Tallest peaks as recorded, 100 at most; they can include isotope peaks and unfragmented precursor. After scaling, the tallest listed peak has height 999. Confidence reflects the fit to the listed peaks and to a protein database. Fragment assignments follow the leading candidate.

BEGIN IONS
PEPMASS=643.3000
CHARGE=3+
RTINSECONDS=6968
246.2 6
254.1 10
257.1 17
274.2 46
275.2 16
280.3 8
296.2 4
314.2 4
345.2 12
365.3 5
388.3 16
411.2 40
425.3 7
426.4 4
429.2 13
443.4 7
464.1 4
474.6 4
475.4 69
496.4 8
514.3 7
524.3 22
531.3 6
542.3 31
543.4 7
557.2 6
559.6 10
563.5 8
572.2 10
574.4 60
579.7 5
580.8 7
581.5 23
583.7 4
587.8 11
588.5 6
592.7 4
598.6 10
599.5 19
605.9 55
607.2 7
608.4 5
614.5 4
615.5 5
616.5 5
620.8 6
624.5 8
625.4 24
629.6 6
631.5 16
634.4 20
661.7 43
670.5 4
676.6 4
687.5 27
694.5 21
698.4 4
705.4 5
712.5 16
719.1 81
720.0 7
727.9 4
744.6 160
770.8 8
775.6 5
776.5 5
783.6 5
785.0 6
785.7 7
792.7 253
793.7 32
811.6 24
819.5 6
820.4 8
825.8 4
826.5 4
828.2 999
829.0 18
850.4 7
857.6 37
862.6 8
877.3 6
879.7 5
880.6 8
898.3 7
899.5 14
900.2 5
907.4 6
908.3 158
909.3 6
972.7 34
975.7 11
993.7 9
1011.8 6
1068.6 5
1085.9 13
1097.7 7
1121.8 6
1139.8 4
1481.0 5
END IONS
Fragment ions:
ion	m/z
y10^2+	661.7
y11^2+	719.1
y12^2+	792.7
y13^2+	828.2
y14^2+	908.3
y14^3+	605.9
b2	274.2
y4-17	542.3
y4-17 isotope	543.4
Top hit: LC[Carbamidomethyl]AFDFIEEEDRLDR, confident
PTMs: carbamidomethylation on C2
Molecular formula: C83H126N22O29S
Precursor error: -0.0 ppm
Intensity explained: 59%
Backbone bonds with an ion: 5 of 14
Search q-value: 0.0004
Organism: Bacillus subtilis
Precursor neutral mass: 1926.878 Da
Stretches of unproven order: F6-R15

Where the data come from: The analysed material came from Bacillus subtilis subsp. subtilis str. 168. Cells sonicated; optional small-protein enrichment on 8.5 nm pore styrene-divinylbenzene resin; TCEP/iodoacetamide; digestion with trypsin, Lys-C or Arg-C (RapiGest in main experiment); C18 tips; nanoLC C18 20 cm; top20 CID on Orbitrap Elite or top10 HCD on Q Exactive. Recorded for this sample: strain: 168 trp+; material: cells; extract: trypsin digest; method: LTQ Orbitrap Elite, CID. Digestion protease: trypsin. Method used for fragmentation: CID. Fragment masses are of low resolution, good to about 0.5 m/z.